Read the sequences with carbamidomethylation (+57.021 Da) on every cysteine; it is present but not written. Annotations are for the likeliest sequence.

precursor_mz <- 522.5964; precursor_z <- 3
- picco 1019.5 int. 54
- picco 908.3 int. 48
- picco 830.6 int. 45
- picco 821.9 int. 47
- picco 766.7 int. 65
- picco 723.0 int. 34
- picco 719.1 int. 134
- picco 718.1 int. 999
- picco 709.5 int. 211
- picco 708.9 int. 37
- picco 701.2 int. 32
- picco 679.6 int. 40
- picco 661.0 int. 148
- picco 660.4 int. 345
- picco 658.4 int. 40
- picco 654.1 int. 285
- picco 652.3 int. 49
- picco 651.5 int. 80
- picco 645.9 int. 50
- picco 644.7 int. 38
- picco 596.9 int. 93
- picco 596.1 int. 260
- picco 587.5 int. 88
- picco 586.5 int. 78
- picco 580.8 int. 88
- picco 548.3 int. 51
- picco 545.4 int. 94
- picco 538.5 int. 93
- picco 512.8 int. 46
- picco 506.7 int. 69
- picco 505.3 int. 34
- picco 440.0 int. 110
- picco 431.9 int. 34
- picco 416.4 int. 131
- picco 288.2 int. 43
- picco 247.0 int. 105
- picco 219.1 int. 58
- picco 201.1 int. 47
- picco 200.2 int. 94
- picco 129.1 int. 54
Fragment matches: 416.4 [y3 +LRK]; 545.4 [y4 +E]; 658.4 [y5 +I]; 538.5 [y8 2+ +RFN]; 596.1 [y9 2+ +D]; 660.4 [y10 2+ +E]; 718.1 [y11 2+ +D]; 247.0 [b2 +MD]; 908.3 [b7]; 129.1 [y1-H2O]; 651.5 [y10-H2O 2+]; 219.1 [a2]
Suggested sequence: MDEDRFNIELRK (secure)
Monoisotopic mass: 1564.7668 Da | Precursor error: +0.4 ppm | Explained intensity: 52% | Cleavages seen: 7 of 11 | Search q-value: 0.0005 | Organism: Methylorubrum extorquens | Neutral mass: 1564.767 Da

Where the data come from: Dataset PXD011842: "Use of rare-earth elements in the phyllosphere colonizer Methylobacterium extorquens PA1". The sample material stems from Methylorubrum extorquens PA1. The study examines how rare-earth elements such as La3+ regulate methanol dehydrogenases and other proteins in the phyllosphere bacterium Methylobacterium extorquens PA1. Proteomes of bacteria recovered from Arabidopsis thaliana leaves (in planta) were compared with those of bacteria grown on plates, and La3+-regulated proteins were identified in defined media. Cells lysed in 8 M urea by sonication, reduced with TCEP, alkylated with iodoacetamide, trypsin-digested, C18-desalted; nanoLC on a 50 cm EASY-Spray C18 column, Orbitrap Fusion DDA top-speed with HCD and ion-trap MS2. Conditions of this sample: strain: PA1; material: bacterial cells; setting: in planta (Arabidopsis thaliana phyllosphere). Protease for the digest: trypsin. Precursors were fragmented using HCD; instrument: Orbitrap Fusion. MS2 resolution: low (0.5 m/z tolerance).